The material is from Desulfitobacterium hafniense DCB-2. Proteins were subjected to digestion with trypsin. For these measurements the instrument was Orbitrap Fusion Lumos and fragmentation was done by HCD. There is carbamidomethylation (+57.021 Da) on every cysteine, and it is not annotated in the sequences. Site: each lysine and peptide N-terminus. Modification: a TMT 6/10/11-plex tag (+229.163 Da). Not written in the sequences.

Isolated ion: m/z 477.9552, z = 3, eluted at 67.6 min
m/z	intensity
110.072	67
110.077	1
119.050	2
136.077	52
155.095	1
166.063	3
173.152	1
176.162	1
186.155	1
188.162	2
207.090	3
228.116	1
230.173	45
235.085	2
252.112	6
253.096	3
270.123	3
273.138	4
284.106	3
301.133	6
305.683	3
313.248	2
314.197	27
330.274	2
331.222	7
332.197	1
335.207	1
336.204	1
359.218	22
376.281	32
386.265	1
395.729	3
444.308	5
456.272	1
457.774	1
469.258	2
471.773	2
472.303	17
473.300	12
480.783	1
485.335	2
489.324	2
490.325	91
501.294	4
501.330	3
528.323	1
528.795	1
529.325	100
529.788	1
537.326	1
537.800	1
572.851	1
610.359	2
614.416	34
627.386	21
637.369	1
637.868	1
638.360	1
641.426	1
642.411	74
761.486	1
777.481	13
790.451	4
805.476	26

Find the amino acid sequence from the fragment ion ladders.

Since the precursor at m/z 477.9552 has charge 3+, its neutral mass is 1430.844 Da.

y ions read from the C-terminal end; the starting point is water plus a proton (19.018):
y1 376.281: +357.263 = K(+229.16)
y2 490.325: +114.044 = N
y3 627.386: +137.061 = H
y4 790.451: +163.065 = Y
Remainder from the last y ion to MH+: 641.40 = a gap, not read here

b ladder from the N-terminus, baseline proton = 1.007:
b1 359.218: +358.211 = E with the terminal +229.16
b2 472.303: +113.085 = L/I
b3 529.325: +57.022 = G
b4 642.411: +113.086 = L/I
b5 805.476: +163.065 = Y
How far from the last b ion to MH+ minus water? 608.36 = a gap, not read here

The match is ELGLYHNK (calculated mass 1430.829 Da). The ladders do not distinguish L from I.

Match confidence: 0.99
Peaks accounted for:
m/z 110.072: immonium H
m/z 136.077: immonium Y
m/z 230.173: tag ion
m/z 252.112: int. HN
m/z 273.138: int. YH-CO
m/z 301.133: int. YH
m/z 305.683: y3-NH3++
m/z 314.197: y3++
m/z 331.222: a1
m/z 359.218: b1
m/z 376.281: y1
m/z 395.729: y4++
m/z 444.308: a2
m/z 471.773: b6++
m/z 472.303: b2
m/z 473.300: y2-NH3
m/z 480.783: y6++
m/z 490.325: y2
m/z 501.330: a3
m/z 528.795: b7++
m/z 529.325: b3
m/z 537.326: y7++
m/z 610.359: y3-NH3
m/z 614.416: a4
m/z 627.386: y3
m/z 642.411: b4
m/z 777.481: a5
m/z 790.451: y4
m/z 805.476: b5